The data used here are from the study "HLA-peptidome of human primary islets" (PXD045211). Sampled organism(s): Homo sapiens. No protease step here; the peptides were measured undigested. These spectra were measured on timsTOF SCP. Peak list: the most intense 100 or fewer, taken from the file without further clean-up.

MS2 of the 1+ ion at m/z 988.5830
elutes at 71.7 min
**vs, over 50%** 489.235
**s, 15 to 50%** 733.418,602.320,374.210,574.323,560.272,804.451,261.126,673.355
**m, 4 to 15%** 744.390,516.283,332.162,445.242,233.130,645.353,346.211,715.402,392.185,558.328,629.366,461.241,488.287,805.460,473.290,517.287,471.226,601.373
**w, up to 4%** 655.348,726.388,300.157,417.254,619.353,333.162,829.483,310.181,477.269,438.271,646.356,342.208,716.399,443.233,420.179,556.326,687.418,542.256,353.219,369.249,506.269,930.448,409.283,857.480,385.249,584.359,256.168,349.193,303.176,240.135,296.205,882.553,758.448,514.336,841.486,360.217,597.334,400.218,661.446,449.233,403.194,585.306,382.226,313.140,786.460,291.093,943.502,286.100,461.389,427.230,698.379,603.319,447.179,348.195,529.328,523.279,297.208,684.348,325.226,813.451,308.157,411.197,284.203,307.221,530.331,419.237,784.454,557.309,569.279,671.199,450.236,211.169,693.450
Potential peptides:
  ALAPYLDLL [0.99]
PTMs: none
Elemental formula: C48H77N9O13
Mass error: +11.8 ppm
Matched intensity: 59%
Bond coverage: 7 of 8
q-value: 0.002
Source protein: SET domain-containing protein 4 (SETD4, Q9NVD3)
Organism: Homo sapiens
Precursor neutral mass: 987.576 Da
Fragment assignments: 256.168: b3, 325.226: a4, 332.162: int(APY), 333.162: int(APY) 13C, 342.208: y3-H2O, 353.219: b4, 360.217: y3, 374.210: int(PYL), 392.185: int(YLD), 445.242: int(LAPY), 473.290: y4, 488.287: a5, 489.235: int(PYLD), 516.283: b5, 517.287: b5 13C, 601.373: a6, 602.320: int(PYLDL), 603.319: int(PYLDL) 13C, 629.366: b6, 715.402: y6-H2O, 716.399: a7, 726.388: b7-H2O, 733.418: y6, 744.390: b7, 804.451: y7, 805.460: y7 13C, 829.483: a8, 857.480: b8